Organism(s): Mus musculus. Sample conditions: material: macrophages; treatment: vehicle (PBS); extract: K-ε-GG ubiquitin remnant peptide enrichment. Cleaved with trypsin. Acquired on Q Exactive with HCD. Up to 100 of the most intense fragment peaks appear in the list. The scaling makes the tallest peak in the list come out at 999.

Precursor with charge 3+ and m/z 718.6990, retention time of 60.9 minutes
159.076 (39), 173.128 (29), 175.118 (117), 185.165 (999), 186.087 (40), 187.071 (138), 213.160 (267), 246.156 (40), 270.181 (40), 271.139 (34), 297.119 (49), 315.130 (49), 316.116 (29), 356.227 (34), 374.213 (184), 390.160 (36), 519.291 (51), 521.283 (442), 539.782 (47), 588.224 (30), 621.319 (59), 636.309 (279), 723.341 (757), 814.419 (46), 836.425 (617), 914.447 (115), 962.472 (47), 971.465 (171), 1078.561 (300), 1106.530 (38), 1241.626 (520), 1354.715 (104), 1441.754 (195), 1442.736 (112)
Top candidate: LVGEEGQSIYK(+114.04)LSDFGAAR (0.99)
Molecular formula: C94H148N26O32
Calculated monoisotopic mass: 2153.0753 Da
Error: -0.1 ppm
Bonds covered: 13 of 18
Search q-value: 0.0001
Precursor neutral mass: 2153.075 Da
Order not fixed by the main ion series: L1-V2, E4-Q7, G16-A17
Annotation: internal-GE-28 at 159.076 | y1 at 175.118 | a2 at 185.165 | internal-GQ at 186.087 | internal-GE at 187.071 | b2 at 213.160 | y2 at 246.156 | b3 at 270.181 | internal-EGQ-18 at 297.119 | internal-EGQ at 315.130 | internal-GEE at 316.116 | internal-K(+114.04)L at 356.227 | y4 at 374.213 | internal-IYK(+114.04) at 519.291 | y5 at 521.283 | y9^2+ at 539.782 | y10^2+ at 621.319 | y6 at 636.309 | y7 at 723.341 | y8 at 836.425 | y17-18^2+ at 962.472 | y17^2+ at 971.465 | y9 at 1078.561 | y10 at 1241.626 | y11 at 1354.715 | y12 at 1441.754